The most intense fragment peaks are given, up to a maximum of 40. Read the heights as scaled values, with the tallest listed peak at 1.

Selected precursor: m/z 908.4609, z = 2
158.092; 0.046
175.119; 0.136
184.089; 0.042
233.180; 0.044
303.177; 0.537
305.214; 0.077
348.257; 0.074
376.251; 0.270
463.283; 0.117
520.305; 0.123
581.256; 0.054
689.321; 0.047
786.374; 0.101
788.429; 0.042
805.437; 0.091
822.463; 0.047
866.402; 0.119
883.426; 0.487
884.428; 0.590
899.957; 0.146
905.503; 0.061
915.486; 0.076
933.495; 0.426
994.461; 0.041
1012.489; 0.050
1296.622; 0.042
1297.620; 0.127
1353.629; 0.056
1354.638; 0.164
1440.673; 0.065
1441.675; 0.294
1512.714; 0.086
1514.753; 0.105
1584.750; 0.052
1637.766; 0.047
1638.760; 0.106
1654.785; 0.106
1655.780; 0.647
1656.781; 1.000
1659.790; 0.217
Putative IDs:
1. (+304.21)-ASGPSTQPPPSSDGAR [0.99]
Mods: a TMTpro tag on the N-terminus | Chemical formula: C69[13C]7H123N21[15N]2O28 | Bond coverage: 9 of 15 | From protein: Inactive phospholipid phosphatase 7 (Plpp7, Q91WB2) | Measured neutral mass: 1814.907 Da | Order taken from the database: P4-T6, P10-D13, G14-A15
Peak labels:
158.092 → y(1)-NH3
175.119 → y(1)
303.177 → y(3)
305.214 → whole tag
348.257 → a(1)
376.251 → b(1)
463.283 → b(2)
520.305 → b(3)
581.256 → int. PPPSSD
689.321 → y(7)
786.374 → y(8)
805.437 → b(6)
866.402 → y(9)-NH3
883.426 → y(9)
905.503 → a(7)
915.486 → b(7)-H2O
933.495 → b(7)
994.461 → y(10)-NH3
1296.622 → y(13)
1353.629 → y(14)
1440.673 → y(15)

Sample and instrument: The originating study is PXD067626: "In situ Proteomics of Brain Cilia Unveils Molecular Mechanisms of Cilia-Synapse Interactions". The biological material was derived from Mus musculus. Sample details: extract: streptavidin-enriched biotinylated proteins; fraction: fraction 3. Proteolysis: trypsin. Fragmentation: HCD.